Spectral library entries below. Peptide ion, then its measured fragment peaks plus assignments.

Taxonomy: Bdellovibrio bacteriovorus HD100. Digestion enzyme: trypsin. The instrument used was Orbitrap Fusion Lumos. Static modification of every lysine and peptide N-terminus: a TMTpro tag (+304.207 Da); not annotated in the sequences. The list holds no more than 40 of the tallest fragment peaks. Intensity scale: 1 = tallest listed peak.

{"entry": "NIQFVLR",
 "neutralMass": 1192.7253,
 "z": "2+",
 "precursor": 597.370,
 "data": {"1032.5953": 1.000,"1038.6157": 0.395,"660.4017": [0.125, "b3"],"807.4701": [0.105, "b4"],"175.1188": [0.103, "y1"],"1015.5690": 0.082,"1060.5905": 0.076,"419.2581": [0.056, "b1"],"906.5377": [0.051, "b5"],"532.3414": [0.048, "b2"],"1067.6106": 0.038,"961.5586": 0.038,"1021.5884": 0.038,"271.1759": [0.035, "y2-NH3"],"120.0806": [0.030, "immonium F"],"330.7043": 0.027,"226.8140": 0.026,"775.4826": [0.026, "y6"],"662.3970": [0.024, "y5"],"779.4737": [0.021, "a4"],"288.2032": [0.020, "y2"],"226.8305": 0.019,"286.1166": 0.019,"964.5673": 0.019,"588.8582": [0.017, "prec-NH3++"],"889.5228": 0.017,"404.2389": 0.017,"305.2146": [0.017, "cleaved tag"],"389.2174": [0.016, "IQF internal"],"616.3969": 0.016,"387.2708": [0.015, "y3"],"745.4033": 0.015,"451.3206": 0.014,"858.4821": 0.014,"534.3391": [0.013, "y4"],"872.4974": 0.013,"371.2054": 0.013,"504.3475": [0.013, "a2"],"629.3051": 0.013,"482.2373": 0.012}}
Conf.: 99%

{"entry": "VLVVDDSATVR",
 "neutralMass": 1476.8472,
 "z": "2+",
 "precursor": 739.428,
 "data": {"1317.7178": 1.000,"533.3035": [0.940, "y5"],"1316.7184": 0.781,"648.3305": [0.655, "y6"],"1323.7362": 0.585,"1321.7357": 0.519,"1074.5780": [0.420, "y10"],"404.2829": [0.418, "b1"],"616.4346": [0.319, "b3"],"226.8152": 0.277,"945.5573": [0.254, "b6"],"517.3666": [0.208, "b2"],"376.2875": [0.190, "a1"],"305.2142": [0.188, "cleaved tag"],"714.3792": 0.171,"862.4225": [0.165, "y8"],"1299.6854": 0.162,"961.4922": [0.151, "y9"],"830.5283": [0.147, "b5"],"624.3662": 0.141,"226.8312": 0.141,"576.3696": 0.127,"763.3567": [0.126, "y7"],"715.5036": [0.125, "b4"],"1012.5453": 0.118,"451.3188": 0.114,"910.5012": 0.106,"1003.5184": 0.103,"641.3439": 0.102,"730.4241": [0.099, "prec-H2O++"],"797.4128": 0.092,"1011.5482": 0.091,"787.4324": 0.081,"232.1769": 0.079,"463.2829": 0.079,"230.1700": 0.076,"1002.5238": 0.071,"1173.6465": 0.068,"553.3309": 0.066,"721.4156": 0.065}}
Conf.: 99%

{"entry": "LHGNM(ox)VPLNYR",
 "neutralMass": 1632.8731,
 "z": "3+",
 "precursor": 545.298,
 "data": {"662.3606": [1.000, "y5"],"226.8284": 0.658,"363.7139": [0.586, "b4++"],"419.7846": 0.383,"226.8125": 0.360,"418.2982": [0.297, "b1"],"930.5695": 0.292,"451.3181": 0.278,"437.2305": [0.274, "b5++"],"305.2135": [0.261, "cleaved tag"],"928.5501": 0.248,"278.1824": [0.203, "b2++"],"934.5699": 0.197,"323.2253": 0.196,"405.2328": 0.188,"230.1697": 0.183,"336.1936": 0.171,"388.2876": 0.167,"272.1635": 0.137,"378.7370": 0.136,"737.4117": 0.135,"932.5500": 0.127,"409.2708": 0.116,"736.9069": 0.111,"927.5557": 0.110,"406.2608": 0.110,"555.3563": [0.106, "b2"],"745.3049": 0.105,"565.3090": [0.105, "y4"],"760.4194": 0.099,"1311.6681": 0.099,"933.5786": 0.096,"432.2583": 0.094,"306.6925": [0.093, "b3++"],"645.4016": 0.092,"645.3386": [0.091, "y5-NH3"],"727.9385": 0.090,"525.3738": 0.088,"457.2572": 0.085,"349.7175": 0.083}}
Conf.: 99%

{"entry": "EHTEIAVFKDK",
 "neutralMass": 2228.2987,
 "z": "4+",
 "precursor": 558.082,
 "data": {"401.2057": [1.000, "b4++"],"392.2005": [0.694, "b4-H2O++"],"573.3611": [0.616, "y4++"],"434.2561": [0.598, "b1"],"327.6794": [0.571, "b3-H2O++"],"658.4136": [0.508, "y6++"],"286.1609": [0.485, "b2++"],"336.6845": [0.476, "b3++"],"622.8955": [0.393, "y5++"],"457.7479": [0.320, "b5++"],"379.1925": 0.303,"499.8268": [0.285, "y3++"],"493.2655": [0.277, "b6++"],"571.3147": [0.267, "b2"],"451.3189": [0.264, "y1"],"313.6819": 0.252,"378.2031": 0.248,"566.3452": [0.245, "y2"],"110.0710": [0.238, "immonium H"],"387.2082": 0.200,"714.9547": [0.192, "y7++"],"443.7505": 0.176,"801.4041": [0.144, "b4"],"272.1633": 0.142,"305.2136": [0.142, "cleaved tag"],"448.7424": [0.135, "b5-H2O++"],"322.6872": 0.134,"226.8141": 0.121,"779.9771": 0.089,"543.3193": [0.088, "a2"],"231.0968": [0.088, "TE internal"],"1161.7017": 0.085,"226.8301": 0.084,"1160.7013": 0.079,"990.5968": 0.078,"1157.6924": 0.074,"984.5824": 0.072,"1156.6871": 0.068,"1155.6818": 0.062,"230.1698": 0.062}}
Conf.: 99%

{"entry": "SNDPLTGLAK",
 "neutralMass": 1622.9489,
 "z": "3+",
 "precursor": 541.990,
 "data": {"621.3154": [1.000, "b3"],"522.3563": [0.494, "y2"],"451.3194": [0.346, "y1"],"359.6876": 0.291,"692.4615": [0.156, "y4"],"226.8213": 0.122,"718.3671": [0.109, "b4"],"506.2883": [0.106, "b2"],"793.5087": [0.102, "y5"],"831.4511": [0.083, "b5"],"294.1806": [0.081, "PLT-H2O internal"],"635.4406": [0.077, "y3"],"311.1610": 0.070,"457.7471": 0.069,"989.5193": [0.068, "b7"],"803.4542": [0.056, "a5"],"620.3129": 0.048,"486.2581": 0.047,"305.2136": [0.047, "cleaved tag"],"472.2609": 0.032,"603.3044": [0.028, "b3-H2O"],"230.1692": 0.027,"392.2454": [0.026, "b1"],"971.5095": [0.026, "b7-H2O"],"523.3143": 0.025,"466.7523": 0.024,"521.3540": 0.023,"272.1597": [0.022, "LTG internal"],"448.7427": 0.021,"549.3298": 0.020,"609.3888": 0.020,"416.2299": 0.020,"388.2872": 0.018,"493.3225": [0.017, "y7-H2O++"],"917.5202": 0.015,"932.5020": [0.015, "b6"],"660.4235": 0.015,"604.2877": [0.014, "b3-NH3"],"531.3819": 0.014,"312.1918": [0.014, "PLT internal"]}}
Conf.: 99%

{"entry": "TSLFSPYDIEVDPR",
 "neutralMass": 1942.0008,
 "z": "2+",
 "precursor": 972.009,
 "data": {"272.1713": [1.000, "y2"],"840.4776": [0.095, "b5"],"1672.8474": 0.094,"753.4463": [0.081, "b4"],"175.1187": [0.078, "y1"],"606.3781": [0.061, "b3"],"1216.6246": [0.054, "b8 isotope"],"406.2618": [0.053, "b1"],"255.1448": [0.051, "y2-NH3"],"728.3918": [0.047, "y6"],"493.2938": [0.047, "b2"],"226.8253": 0.045,"1788.8960": 0.043,"1215.6199": [0.041, "b8"],"1517.7261": 0.032,"1782.8737": 0.030,"1671.8428": [0.029, "b12"],"578.3831": [0.027, "a3"],"376.1499": [0.023, "PYD internal"],"1511.7079": 0.020,"725.4526": [0.019, "a4"],"254.1603": [0.018, "y2-H2O"],"822.4695": [0.017, "b5-H2O"],"305.2142": [0.017, "cleaved tag"],"1538.7451": 0.016,"230.1693": 0.015,"1104.5398": [0.015, "y9 isotope"],"1516.7319": 0.015,"1458.7499": 0.015,"463.1818": [0.013, "SPYD internal"],"1514.7126": 0.013,"1329.7061": 0.013,"812.4843": [0.013, "a5"],"1338.6348": 0.013,"1673.8265": 0.012,"370.1718": [0.012, "y3-NH3"],"1103.5334": [0.011, "y9"],"1513.7090": 0.011,"832.3712": 0.011,"1191.5660": 0.011}}
Conf.: 99%